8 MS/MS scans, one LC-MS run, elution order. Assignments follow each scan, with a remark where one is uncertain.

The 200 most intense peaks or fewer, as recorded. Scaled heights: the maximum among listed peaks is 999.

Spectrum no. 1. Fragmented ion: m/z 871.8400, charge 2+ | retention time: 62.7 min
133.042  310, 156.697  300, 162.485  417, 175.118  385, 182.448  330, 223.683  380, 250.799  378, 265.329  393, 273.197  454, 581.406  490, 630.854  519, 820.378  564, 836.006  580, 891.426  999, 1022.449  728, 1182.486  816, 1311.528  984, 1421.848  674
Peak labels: y1 (175.12) | y7 (820.38) | y9 (1022.45) | y10 (1182.49) | y11 (1311.53) | imm C(cam) (133.04)
Interpretation: GDC[Carbamidomethyl]VEC[Carbamidomethyl]MADSDNTIR (prob. 90%)
Precursor mass error: -2.9 ppm
Backbone bonds with an ion: 5 of 14
Residues whose order the peaks leave open: G1-V4, M7-A8, D9-I14

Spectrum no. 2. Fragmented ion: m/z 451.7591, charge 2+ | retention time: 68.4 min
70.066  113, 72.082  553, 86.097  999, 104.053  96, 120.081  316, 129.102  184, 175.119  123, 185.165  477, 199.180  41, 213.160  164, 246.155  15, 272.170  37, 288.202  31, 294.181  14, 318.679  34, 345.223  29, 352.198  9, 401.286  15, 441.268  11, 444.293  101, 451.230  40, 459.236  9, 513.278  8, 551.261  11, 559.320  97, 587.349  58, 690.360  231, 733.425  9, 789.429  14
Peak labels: y1 (175.12) | y2 (246.16) | y3 (345.22) | y4 (444.29) | y5 (559.32) | y6 (690.36) | y7 (789.43) | b2 (213.16) | a2 (185.17) | imm V (72.08) | imm L/I (86.10) | imm M (104.05)
Interpretation: LVMDVVAR (prob. 99%)
Precursor mass error: -2.1 ppm
Backbone bonds with an ion: 7 of 7
Residues whose order the peaks leave open: none

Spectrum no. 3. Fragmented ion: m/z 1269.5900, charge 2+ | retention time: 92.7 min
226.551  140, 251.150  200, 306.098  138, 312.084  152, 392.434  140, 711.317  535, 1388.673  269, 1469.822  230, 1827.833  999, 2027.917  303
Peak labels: y18 (1827.83) | b2 (251.15) | b6 (711.32)
Interpretation: LHC[Carbamidomethyl]TAQPMPDGLADDIEGGTVNAR (prob. 60%)

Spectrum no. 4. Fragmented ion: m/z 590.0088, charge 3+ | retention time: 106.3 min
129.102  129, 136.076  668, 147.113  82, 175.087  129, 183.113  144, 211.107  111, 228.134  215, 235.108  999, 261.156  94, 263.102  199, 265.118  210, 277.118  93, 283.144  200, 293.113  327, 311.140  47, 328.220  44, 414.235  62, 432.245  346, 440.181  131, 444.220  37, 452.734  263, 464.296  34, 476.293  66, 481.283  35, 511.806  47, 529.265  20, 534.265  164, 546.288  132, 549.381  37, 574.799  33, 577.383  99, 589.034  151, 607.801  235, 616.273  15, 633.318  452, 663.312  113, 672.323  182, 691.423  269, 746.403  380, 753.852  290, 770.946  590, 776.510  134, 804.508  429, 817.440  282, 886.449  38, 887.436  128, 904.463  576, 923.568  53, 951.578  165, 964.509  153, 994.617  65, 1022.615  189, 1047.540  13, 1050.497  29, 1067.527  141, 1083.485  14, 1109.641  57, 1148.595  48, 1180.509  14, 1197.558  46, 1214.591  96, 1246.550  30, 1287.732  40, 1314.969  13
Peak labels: y1 (147.11) | y4 (432.25) | y5 (546.29) | y6 (633.32) | y7 (746.40) | y8 (817.44) | y9 (964.51) | y12 (1287.73) | y14++ (770.95) | b2 (228.13) | b4 (481.28) | b6 (691.42) | b7 (804.51) | b8 (951.58) | b8++ (476.29) | b9 (1022.62) | b9++ (511.81) | y1-H2O (129.10) | y4-H2O (414.24) | y5-NH3 (529.27) | b2-NH3 (211.11) | a7 (776.51) | a9 (994.62) | PRPI internal (464.30) | PRPII internal (577.38)
Interpretation: LNPRPIIFALSNPTSK (prob. 99%)
Precursor mass error: +0.2 ppm
Backbone bonds with an ion: 10 of 15
Residues whose order the peaks leave open: L1-N2, P3-R4, P5-I6, P13-S15

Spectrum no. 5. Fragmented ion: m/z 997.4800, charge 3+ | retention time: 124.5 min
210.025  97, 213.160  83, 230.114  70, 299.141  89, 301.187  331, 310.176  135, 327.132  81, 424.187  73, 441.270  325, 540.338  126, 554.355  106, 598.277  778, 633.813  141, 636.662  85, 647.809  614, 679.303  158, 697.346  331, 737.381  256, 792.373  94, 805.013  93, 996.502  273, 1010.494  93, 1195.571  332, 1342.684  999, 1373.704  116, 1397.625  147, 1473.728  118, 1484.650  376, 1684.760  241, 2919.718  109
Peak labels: y6 (679.30) | y7 (792.37) | y9 (1010.49) | y11 (1195.57) | y13 (1397.63) | y14 (1484.65) | b11++ (598.28) | b12++ (647.81) | b13++ (697.35) | VI internal (213.16)
Interpretation: SLTGHNHFVSDVVISSDGQFALSGSWDK (prob. 90%)
Precursor mass error: -0.8 ppm
Backbone bonds with an ion: 9 of 27
Residues whose order the peaks leave open: S1-D11, S16-D17, G18-Q19, F20-A21, S23-K28

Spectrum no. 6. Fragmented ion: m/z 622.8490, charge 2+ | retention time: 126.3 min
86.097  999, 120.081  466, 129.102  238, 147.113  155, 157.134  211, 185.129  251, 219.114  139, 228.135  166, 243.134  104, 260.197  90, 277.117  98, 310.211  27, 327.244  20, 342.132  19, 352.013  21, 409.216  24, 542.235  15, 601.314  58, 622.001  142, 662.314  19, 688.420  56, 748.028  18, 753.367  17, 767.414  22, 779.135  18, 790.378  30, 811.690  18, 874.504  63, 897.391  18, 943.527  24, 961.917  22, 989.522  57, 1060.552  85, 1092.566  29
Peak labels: y1 (147.11) | y6 (688.42) | y7 (874.50) | y8 (989.52) | y9 (1060.55) | b2 (185.13) | y1-H2O (129.10) | a2 (157.13) | imm L/I (86.10)
Interpretation: LAADWTDIIVK (prob. 98%)
Precursor mass error: +1.8 ppm
Backbone bonds with an ion: 5 of 10
Residues whose order the peaks leave open: L1-A2, T6-V10

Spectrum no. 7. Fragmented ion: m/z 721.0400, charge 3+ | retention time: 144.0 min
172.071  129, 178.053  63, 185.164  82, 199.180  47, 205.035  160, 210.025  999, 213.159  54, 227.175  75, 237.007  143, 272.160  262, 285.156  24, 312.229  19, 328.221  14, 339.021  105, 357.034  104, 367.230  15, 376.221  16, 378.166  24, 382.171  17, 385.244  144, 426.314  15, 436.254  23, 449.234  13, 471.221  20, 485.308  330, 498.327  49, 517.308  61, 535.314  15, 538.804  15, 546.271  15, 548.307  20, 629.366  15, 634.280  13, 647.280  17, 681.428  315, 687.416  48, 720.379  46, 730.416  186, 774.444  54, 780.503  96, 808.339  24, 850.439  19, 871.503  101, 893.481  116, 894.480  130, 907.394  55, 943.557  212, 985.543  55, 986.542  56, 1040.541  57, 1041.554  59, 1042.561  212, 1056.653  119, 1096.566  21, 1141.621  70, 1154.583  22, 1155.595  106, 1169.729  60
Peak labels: y5 (517.31) | y7 (687.42) | y8 (774.44) | y9 (871.50) | y9++ (436.25) | y11 (985.54) | y12 (1042.56) | y13 (1141.62) | b7 (808.34) | b8 (907.39) | y11 M+1 (986.54)
Interpretation: ESDVYDVVIVGGGPSGLSAAIR (prob. 90%)
Precursor mass error: -3.7 ppm
Backbone bonds with an ion: 9 of 21
Residues whose order the peaks leave open: E1-V7, G16-L17, S18-R22
Another precursor seems to contribute: SAIIIYVPVPQLK, 2+, precursor 720.94. Ions: b3 (272.16) | b4 (385.24) | y4 (485.31) | b5 (498.33) | y6 (681.43) | y8 (943.56) | y10 (1169.73)

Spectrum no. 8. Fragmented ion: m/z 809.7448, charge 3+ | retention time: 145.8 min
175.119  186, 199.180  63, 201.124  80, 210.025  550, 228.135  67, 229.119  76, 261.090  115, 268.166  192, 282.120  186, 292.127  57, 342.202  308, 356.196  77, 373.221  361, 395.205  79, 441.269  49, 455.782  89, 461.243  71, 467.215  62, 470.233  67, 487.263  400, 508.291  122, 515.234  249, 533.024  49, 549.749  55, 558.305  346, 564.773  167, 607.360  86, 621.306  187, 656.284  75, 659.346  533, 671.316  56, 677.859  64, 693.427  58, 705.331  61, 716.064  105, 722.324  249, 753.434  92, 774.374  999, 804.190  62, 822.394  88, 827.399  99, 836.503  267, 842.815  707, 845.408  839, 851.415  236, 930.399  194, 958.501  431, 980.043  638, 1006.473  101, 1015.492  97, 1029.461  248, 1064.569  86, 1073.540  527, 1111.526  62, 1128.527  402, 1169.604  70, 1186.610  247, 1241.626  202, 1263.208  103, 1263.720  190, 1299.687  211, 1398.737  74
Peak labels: y1 (175.12) | y3 (373.22) | y4 (487.26) | y5 (558.31) | y6 (659.35) | y7 (774.37) | y8 (845.41) | y9 (958.50) | y10 (1073.54) | y11 (1186.61) | y12 (1299.69) | y13 (1398.74) | b2 (261.09) | b8 (930.40) | b9 (1029.46) | b10 (1128.53) | b11 (1241.63) | y3-NH3 (356.20) | y4-NH3 (470.23) | y8-H2O (827.40) | b10-NH3 (1111.53) | ID-CO internal (201.12) | QV internal (228.14) | ID internal (229.12) | IID internal (342.20) | VIID internal (441.27)
Interpretation: EMIGDQQQVVIIDLADTANPTR (prob. 99%)
Precursor mass error: +0.6 ppm
Backbone bonds with an ion: 14 of 21
Residues whose order the peaks leave open: E1-M2, I3-Q8, P20-T21

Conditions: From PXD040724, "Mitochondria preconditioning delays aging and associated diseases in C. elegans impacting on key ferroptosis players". In terms of species, the sample is from Caenorhabditis elegans. The sample: material: whole worms; extract: tryptic digest of worm lysate. Enzyme: trypsin. Which instrument? Q Exactive.